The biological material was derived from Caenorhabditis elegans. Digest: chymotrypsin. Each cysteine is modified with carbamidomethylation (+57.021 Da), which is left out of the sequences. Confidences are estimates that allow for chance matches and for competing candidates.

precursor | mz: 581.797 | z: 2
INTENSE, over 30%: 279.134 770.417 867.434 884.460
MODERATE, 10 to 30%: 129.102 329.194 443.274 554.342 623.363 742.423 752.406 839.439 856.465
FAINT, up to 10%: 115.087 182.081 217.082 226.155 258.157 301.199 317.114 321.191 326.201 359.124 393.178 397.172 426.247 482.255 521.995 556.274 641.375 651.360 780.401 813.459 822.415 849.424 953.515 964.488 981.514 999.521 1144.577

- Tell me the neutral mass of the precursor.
  1161.579 Da; that is (m/z − 1.00728) times 2.

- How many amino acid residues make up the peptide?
  It has 10 residues.

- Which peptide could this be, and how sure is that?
  RTAPKSENPY (confidence 0.99)

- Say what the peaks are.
  279.134 -> y2, 884.460 -> b8, 770.417 -> b7, 867.434 -> b8-NH3, 856.465 -> a8, 329.194 -> b3, 742.423 -> a7, 623.363 -> b6-H2O, 554.342 -> b5, 752.406 -> b7-H2O, 981.514 -> b9, 964.488 -> b9-NH3, 426.247 -> b4, 393.178 -> y3, 217.082 -> internal SE, 641.375 -> b6, 301.199 -> a3, 182.081 -> y1, 258.157 -> b2, 556.274 -> internal PKSEN, 226.155 -> internal PK, 953.515 -> a9, 321.191 -> b6++, 482.255 -> b9-H2O++

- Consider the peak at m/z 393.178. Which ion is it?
  The peak at m/z 393.178 is the ion y3, which here means the last 3 residues (NPY), charge 1+.

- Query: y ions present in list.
  y1, y2 and y3.

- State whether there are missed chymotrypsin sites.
  Missed sites: 0.

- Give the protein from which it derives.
  Large ribosomal subunit protein eL18 (rpl-18, O45946), residues 15 to 24.